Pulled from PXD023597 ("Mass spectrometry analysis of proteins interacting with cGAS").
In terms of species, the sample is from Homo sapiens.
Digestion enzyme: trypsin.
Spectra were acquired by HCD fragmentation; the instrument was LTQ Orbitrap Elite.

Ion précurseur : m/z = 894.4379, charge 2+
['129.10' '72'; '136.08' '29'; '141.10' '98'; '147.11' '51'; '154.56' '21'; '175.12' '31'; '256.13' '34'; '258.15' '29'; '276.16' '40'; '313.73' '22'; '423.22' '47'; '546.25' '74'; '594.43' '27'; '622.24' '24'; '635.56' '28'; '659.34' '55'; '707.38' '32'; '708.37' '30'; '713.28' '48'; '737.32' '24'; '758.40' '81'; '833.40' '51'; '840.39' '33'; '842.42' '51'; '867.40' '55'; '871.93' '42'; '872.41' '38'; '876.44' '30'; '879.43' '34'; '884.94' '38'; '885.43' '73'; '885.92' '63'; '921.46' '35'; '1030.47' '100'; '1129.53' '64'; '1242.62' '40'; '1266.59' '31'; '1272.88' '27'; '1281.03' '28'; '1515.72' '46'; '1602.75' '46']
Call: (+57.02)-KSSGEIVYC(+57.02)GQVFEK [45%] / K(+57.02)SSGEIVYC(+57.02)GQVFEK [45%]
The fragments leave the site open.
Source protein: Large ribosomal subunit protein eL20 (RPL18A, Q02543)
Location: 56-70
Protein's organism: Homo sapiens
Precursor neutral mass: 1786.861 Da
Fragment assignments (first sequence): 147.11 y1, 276.16 y2, 423.22 y3, 707.38 y6, 867.40 y7, 1030.47 y8, 1129.53 y9, 1242.62 y10, 1515.72 y13, 1602.75 y14, 546.25 b5, 659.34 b6, 758.40 b7, 921.46 b8, 1266.59 b11, 129.10 y1-H2O, 258.15 y2-H2O, 256.13 b2-NH3, 885.43 precursor-H2O++, 885.92 precursor-NH3++, 136.08 Imm-Y